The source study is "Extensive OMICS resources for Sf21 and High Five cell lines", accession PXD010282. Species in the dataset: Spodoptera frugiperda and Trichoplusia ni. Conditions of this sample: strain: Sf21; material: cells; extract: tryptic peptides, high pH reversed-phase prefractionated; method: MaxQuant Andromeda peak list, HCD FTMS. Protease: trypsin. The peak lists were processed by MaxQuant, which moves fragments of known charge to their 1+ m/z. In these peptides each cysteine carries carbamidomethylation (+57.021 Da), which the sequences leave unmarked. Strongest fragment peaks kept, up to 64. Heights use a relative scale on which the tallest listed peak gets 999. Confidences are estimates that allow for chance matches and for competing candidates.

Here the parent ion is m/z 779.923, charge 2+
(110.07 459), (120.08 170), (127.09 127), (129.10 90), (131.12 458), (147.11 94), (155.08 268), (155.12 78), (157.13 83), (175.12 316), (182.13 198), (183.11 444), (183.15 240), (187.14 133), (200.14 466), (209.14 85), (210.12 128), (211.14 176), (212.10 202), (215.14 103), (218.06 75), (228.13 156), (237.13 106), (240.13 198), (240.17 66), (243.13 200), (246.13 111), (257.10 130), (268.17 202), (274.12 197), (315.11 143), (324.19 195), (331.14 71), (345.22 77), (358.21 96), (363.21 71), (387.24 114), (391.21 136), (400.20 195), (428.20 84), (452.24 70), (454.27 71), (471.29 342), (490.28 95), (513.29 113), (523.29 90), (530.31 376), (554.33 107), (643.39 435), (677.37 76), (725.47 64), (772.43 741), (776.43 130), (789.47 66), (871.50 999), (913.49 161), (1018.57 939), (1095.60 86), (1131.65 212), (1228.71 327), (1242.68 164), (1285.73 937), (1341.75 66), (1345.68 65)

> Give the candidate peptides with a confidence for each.
- LCGPLFVELGQAVR - near certain

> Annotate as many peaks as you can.
| m/z | ion |
|---|---|
| 120.08 | Imm-F |
| 127.09 | int(GP-28) |
| 155.08 | int(GP) |
| 175.12 | y1 |
| 183.15 | int(PL-28) |
| 211.14 | int(PL) |
| 215.14 | int(EL-28) |
| 218.06 | int(CG) |
| 243.13 | int(EL) |
| 246.13 | a2 |
| 268.17 | int(GPL) |
| 274.12 | b2 |
| 315.11 | int(CGP) |
| 331.14 | b3 |
| 345.22 | y3 |
| 358.21 | int(PLF) |
| 400.20 | a4 |
| 428.20 | b4 |
| 530.31 | y5 |
| 643.39 | y6 |
| 772.43 | y7 |
| 871.50 | y8 |
| 1018.57 | y9 |
| 1131.65 | y10 |
| 1228.71 | y11 |
| 1285.73 | y12 |

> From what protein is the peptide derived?
Probable enoyl-CoA hydratase, mitochondrial (SFRICE_003762, A0A2H1VHS6, Spodoptera frugiperda), residues 62 to 75; it is shared, with other genes numbering 2.

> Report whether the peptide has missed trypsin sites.
No site was missed.